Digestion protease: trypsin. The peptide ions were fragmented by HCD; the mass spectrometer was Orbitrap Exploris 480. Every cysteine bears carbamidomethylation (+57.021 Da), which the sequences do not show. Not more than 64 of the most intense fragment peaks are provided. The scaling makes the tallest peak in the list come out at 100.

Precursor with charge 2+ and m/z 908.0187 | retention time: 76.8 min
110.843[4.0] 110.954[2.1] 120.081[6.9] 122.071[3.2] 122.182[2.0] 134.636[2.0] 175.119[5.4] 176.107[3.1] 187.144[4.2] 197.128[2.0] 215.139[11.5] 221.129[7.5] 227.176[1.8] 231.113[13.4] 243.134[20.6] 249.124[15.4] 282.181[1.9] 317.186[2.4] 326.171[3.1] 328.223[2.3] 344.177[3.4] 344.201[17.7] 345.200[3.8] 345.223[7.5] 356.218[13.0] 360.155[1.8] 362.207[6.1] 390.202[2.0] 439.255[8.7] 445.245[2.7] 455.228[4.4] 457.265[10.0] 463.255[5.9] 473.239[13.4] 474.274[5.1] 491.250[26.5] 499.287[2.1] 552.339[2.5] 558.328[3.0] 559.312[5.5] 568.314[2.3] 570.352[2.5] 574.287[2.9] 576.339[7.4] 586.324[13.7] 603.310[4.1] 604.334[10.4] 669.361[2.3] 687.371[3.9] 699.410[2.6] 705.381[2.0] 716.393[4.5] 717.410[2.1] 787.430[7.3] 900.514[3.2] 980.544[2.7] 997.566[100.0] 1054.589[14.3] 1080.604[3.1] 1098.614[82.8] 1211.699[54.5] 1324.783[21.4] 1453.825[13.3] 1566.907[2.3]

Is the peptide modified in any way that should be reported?
No reportable modification.

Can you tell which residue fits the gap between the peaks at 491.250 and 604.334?
Difference 113.084, in line with leucine or isoleucine (L/I) (residue mass 113.084).

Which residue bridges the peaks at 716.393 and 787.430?
Peak-to-peak difference 71.037; matches alanine (A), residue mass 71.037.

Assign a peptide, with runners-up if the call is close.
- FTIELITPIAIEEGLR [very high]

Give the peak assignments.
mz,ion
175.12,y(1)
345.22,y(3)
603.31,y(5)
716.39,y(6)
787.43,y(7)
900.51,y(8)
997.57,y(9)
499.29,y(9)++
1098.61,y(10)
1211.70,y(11)
1324.78,y(12)
1453.83,y(13)
1566.91,y(14)
249.12,b(2)
362.21,b(3)
491.25,b(4)
604.33,b(5)
980.54,y(9)-NH3
1080.60,y(10)-H2O
231.11,b(2)-H2O
344.20,b(3)-H2O
473.24,b(4)-H2O
586.32,b(5)-H2O
699.41,b(6)-H2O
221.13,a(2)
463.26,a(4)
576.34,a(5)
187.14,internal TI-CO
197.13,internal TI-H2O
215.14,internal TI
227.18,internal LI
243.13,internal IE
282.18,internal PIA
328.22,internal LIT
356.22,internal IEL
457.27,internal TIEL
120.08,immonium F